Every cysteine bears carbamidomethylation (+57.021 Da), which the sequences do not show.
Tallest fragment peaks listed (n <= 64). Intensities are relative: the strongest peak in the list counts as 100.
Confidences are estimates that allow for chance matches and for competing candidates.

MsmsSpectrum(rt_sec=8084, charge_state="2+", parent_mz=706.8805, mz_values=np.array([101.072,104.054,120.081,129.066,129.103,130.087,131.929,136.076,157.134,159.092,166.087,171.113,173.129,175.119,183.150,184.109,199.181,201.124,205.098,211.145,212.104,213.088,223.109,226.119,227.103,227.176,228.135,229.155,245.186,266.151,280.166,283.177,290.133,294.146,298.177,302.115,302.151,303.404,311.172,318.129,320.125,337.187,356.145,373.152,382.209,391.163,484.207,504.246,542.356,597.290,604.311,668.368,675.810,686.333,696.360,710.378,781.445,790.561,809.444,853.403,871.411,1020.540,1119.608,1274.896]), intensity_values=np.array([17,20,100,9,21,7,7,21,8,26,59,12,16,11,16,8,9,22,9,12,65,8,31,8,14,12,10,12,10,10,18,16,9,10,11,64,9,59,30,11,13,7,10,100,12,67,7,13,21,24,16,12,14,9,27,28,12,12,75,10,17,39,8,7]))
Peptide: VPEEQLLPNVAGF
Chance of being right: 0.99
Modified residues: none
Elemental formula: C65H101N15O20
Explained intensity: 39%
Protein match: glutaryl-CoA dehydrogenase (ETF) (152078_at, Q9VMC6)
Protein positions: 254-266
Neutral mass: 1411.746 Da
Peak annotations: 166.087 [y1]; 223.109 [y2]; 294.146 [y3]; 604.311 [y6]; 696.360 [b6]; 809.444 [b7]; 1020.540 [b9]; 1119.608 [b10]; 205.098 [y2-H2O]; 298.177 [a3]; 668.368 [a6]; 781.445 [a7]; 228.135 [VAG internal]; 311.172 [PNV internal]; 356.145 [PEE internal]; 382.209 [PNVA internal]; 484.207 [PEEQ internal]; 597.290 [PEEQL internal]; 710.378 [PEEQLL internal]; 101.072 [imm Q]; 120.081 [imm F]

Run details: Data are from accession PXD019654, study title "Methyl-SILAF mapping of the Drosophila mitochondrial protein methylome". organism=Drosophila melanogaster. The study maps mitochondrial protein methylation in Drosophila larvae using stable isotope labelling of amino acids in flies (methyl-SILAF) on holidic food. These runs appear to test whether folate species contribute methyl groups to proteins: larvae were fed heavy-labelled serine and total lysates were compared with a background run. Proteins were cut into peptides with trypsin. Fragmentation: HCD.